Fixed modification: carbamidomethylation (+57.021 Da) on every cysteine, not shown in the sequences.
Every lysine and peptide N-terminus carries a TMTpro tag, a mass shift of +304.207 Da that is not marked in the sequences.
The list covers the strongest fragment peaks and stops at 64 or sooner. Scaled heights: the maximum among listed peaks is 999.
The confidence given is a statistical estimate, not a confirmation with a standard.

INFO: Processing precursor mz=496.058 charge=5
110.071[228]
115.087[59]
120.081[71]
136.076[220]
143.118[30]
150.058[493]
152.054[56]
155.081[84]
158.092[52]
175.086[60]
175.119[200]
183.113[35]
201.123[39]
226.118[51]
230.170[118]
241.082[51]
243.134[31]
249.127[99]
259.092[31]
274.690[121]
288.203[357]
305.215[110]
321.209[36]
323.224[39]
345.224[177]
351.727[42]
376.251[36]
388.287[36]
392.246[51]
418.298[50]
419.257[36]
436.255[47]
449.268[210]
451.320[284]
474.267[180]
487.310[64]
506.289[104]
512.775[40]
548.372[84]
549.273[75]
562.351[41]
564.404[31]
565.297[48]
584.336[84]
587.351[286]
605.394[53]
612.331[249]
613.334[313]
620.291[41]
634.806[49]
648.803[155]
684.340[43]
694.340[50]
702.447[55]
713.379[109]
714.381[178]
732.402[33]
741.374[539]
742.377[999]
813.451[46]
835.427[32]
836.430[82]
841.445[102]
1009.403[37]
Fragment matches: [(451.320, "y1"), (548.372, "y2"), (274.690, "y2++"), (605.394, "y3"), (702.447, "y4"), (351.727, "y4++"), (436.255, "b1"), (565.297, "b2"), (694.340, "b3"), (305.215, "cleaved tag")]
Proposed peptides:
* MEEESGAPGVPSGNGAPGPK, probability 90%
Mods: only the fixed ones | Molecular formula: C93[13C]14H172N24[15N]4O36S | Explained intensity: 11% | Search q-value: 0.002 | Protein: Heterogeneous nuclear ribonucleoprotein M (HNRNPM, P52272) | Species: Homo sapiens | Observed mass: 2475.254 Da | Residues the ladder does not order: E4-A16

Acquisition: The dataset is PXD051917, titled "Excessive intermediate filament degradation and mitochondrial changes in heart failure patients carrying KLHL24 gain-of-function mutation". The sample is from Homo sapiens. Protease for the digest: trypsin. The mass spectrometer used was Orbitrap Exploris 480, with HCD as the fragmentation method.